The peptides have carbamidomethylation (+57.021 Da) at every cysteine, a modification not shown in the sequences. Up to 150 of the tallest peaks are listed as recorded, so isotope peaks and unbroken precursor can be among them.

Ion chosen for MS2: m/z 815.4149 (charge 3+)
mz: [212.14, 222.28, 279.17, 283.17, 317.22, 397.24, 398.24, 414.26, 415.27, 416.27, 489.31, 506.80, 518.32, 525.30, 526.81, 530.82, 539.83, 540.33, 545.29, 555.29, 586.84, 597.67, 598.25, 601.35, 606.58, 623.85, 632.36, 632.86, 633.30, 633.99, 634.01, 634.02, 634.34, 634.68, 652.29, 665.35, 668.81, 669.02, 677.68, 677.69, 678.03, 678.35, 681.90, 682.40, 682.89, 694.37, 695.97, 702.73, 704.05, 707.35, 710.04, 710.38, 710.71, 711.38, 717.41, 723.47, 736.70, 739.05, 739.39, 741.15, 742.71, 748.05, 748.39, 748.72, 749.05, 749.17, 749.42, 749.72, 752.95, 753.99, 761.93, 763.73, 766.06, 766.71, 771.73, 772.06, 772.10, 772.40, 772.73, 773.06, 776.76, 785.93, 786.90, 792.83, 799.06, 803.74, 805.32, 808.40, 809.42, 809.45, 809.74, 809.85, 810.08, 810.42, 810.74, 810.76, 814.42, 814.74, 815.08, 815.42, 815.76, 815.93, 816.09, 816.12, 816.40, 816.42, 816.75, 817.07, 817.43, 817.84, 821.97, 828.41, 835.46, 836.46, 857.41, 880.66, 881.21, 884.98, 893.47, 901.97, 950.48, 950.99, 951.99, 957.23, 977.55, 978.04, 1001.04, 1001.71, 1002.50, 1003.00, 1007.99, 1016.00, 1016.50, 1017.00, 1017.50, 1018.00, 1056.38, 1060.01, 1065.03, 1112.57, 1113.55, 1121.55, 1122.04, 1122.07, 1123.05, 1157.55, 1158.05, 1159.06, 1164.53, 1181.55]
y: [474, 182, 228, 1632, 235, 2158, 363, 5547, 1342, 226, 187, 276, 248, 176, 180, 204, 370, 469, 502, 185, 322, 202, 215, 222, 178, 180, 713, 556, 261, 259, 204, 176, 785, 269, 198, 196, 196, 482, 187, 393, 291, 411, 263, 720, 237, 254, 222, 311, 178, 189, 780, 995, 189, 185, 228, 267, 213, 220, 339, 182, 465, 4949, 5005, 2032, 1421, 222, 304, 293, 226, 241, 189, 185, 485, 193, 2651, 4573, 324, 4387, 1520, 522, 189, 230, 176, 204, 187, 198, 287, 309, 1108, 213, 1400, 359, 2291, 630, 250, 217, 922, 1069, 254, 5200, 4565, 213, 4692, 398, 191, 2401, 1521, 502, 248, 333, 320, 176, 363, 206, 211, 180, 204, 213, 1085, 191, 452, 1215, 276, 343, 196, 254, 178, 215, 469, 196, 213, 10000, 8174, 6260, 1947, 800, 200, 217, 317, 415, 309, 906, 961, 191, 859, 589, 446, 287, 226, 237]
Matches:
#1 GHGKKVADALTNAVAHVDDMPNAL, 0.99
PTMs: none; Formula: C104H170N32O34S; Theoretical neutral mass: 2443.2278 Da; Error: -2.0 ppm; Matched intensity: 28%; Cleavages seen: 8 of 23; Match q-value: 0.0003; Observed mass: 2443.223 Da; Stretches of unproven order: G1-A7, D8-A13, V14-D18
What each peak is: 317.22 = y3, 414.26 = y4, 545.29 = y5, 1181.55 = y11, 678.35 = b7, 893.47 = b18²⁺, 950.99 = b19²⁺, 1016.00 = b20²⁺, 710.38 = b21³⁺, 1122.04 = b22²⁺, 748.39 = b22³⁺, 772.06 = b23³⁺, 397.24 = b8²⁺ or y4-NH3, 809.74 = parent-H2O³⁺, 415.27 = y4 M+1

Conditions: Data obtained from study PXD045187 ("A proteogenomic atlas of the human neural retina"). Sample species: Homo sapiens. Conditions of this sample: material: neural retina; clinical group: healthy (no visual impairment). enzyme=chymotrypsin. Acquisition instrument: timsTOF Pro 2. Fragment masses are of low resolution, good to about 0.5 m/z.